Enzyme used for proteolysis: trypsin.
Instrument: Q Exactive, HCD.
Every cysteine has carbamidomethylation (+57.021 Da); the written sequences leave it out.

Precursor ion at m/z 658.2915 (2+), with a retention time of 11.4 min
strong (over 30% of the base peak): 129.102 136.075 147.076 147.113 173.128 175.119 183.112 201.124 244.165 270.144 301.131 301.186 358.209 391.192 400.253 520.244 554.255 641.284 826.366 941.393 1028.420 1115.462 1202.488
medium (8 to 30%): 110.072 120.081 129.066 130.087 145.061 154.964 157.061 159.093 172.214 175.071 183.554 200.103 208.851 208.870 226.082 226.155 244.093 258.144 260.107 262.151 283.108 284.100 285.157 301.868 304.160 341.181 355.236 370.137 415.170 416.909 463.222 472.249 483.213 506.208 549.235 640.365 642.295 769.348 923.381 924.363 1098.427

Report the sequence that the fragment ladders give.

At charge 2+, a precursor m/z of 658.2915 gives a neutral mass of 1314.568 Da.

With water plus a proton (19.018) as the starting point, the y ladder from the C-terminus reads:
y1 175.119: +156.101 = R
y2 304.160: +129.041 = E
y3 391.192: +87.032 = S
y4 554.255: +163.063 = Y
y5 641.284: +87.029 = S
y6 769.348: +128.064 = Q
y7 826.366: +57.018 = G
y8 941.393: +115.027 = perhaps D
y9 1028.420: +87.027 = S
y10 1115.462: +87.042 = S
y11 1202.488: +87.026 = S
Subtract the last y ion from the whole peptide (MH+): 113.09 = L/I

Combined: LSSS{115.027}GQSYSER. These steps give only the mass of each gap. Any L could be I.

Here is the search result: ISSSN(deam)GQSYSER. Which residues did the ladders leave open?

Gap 115.027 -> N(deam) (115.027)
Its calculated mass is 1314.569 Da, and the precursor gives 1314.568.

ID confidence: 99%
Annotated peaks: 136.075 = immonium Y; 147.076 = internal SS-CO; 157.061 = internal SS-H2O; 173.128 = a2; 175.071 = internal SS; 175.119 = y1; 183.112 = b2-H2O; 201.124 = b2; 270.144 = b3-H2O; 304.160 = y2; 391.192 = y3; 506.208 = y9-NH3²⁺; 549.235 = y10-H2O²⁺; 554.255 = y4; 641.284 = y5; 769.348 = y6; 826.366 = y7; 923.381 = y8-H2O; 924.363 = y8-NH3; 941.393 = y8; 1028.420 = y9; 1098.427 = y10-NH3; 1115.462 = y10; 1202.488 = y11